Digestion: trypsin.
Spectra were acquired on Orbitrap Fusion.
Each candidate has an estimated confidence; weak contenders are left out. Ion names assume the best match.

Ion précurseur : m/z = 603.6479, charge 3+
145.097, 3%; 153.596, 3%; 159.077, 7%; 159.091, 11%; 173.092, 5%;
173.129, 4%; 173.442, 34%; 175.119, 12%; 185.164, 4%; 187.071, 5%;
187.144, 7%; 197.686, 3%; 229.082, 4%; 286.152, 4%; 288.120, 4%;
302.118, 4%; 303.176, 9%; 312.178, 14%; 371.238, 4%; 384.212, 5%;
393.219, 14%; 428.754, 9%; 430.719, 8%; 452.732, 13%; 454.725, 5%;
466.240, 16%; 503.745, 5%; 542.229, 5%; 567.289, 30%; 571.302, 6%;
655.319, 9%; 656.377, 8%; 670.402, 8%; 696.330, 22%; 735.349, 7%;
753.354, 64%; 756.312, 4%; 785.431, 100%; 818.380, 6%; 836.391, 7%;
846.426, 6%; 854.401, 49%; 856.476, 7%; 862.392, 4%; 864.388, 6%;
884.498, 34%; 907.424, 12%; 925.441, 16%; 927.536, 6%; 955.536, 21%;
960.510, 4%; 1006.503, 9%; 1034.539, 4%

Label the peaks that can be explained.
175.119 -> y1 +R, 303.176 -> y2 +Q, 466.240 -> y3 +Y, 567.289 -> y4 +T, 696.330 -> y5 +E, 753.354 -> y6 +G, 854.401 -> y7 +T, 925.441 -> y8 +A, 371.238 -> b3 +TLR, 670.402 -> b5 +LW, 785.431 -> b6 +D, 393.219 -> b6^2+, 884.498 -> b7 +V, 955.536 -> b8 +A, 286.152 -> y2-NH3, 735.349 -> y6-H2O, 836.391 -> y7-H2O, 907.424 -> y8-H2O, 1006.503 -> y9-H2O, 503.745 -> y9-H2O^2+, 384.212 -> b6-H2O^2+, 187.144 -> a2, 927.536 -> a8, 145.097 -> AT-CO internal, 159.077 -> TG internal, 173.092 -> AT internal, 187.071 -> GE internal, 288.120 -> TGE internal, 571.302 -> RLWD internal, 159.091 -> immonium W

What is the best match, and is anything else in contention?
TLRLWDVATGETYQR
Confidence: near certain, 99%
Other candidates: none